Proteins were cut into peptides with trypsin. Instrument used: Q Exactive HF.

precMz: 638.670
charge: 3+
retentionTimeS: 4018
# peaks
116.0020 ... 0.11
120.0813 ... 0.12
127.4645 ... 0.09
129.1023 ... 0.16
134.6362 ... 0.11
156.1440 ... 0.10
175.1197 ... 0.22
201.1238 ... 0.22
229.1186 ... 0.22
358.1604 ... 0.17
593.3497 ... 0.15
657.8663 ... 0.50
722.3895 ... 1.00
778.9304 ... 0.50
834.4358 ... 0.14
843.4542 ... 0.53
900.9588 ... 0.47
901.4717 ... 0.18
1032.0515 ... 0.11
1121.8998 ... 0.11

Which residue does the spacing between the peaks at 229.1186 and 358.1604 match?
The difference is 129.0418, which corresponds to glutamate (E), residue mass 129.0426.

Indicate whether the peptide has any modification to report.
Nope.

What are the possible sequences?
LDELEELLTNNRIWR
Probability: 0.90

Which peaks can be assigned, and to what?
- y1, 175.12
- a2, 201.12
- b2, 229.12
- b3, 358.16
- y9++, 593.35
- y10++, 657.87
- y11++, 722.39
- y12++, 778.93
- y13-H2O++, 834.44
- y13++, 843.45
- y14++, 900.96

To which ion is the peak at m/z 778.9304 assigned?
At m/z 778.9304: y12++, corresponding to the last 12 residues (LEELLTNNRIWR), charge 2+.

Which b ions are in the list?
b2 and b3.

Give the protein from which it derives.
NADH dehydrogenase [ubiquinone] iron-sulfur protein 2, mitochondrial (NDUFS2, O75306), residues 255 to 269.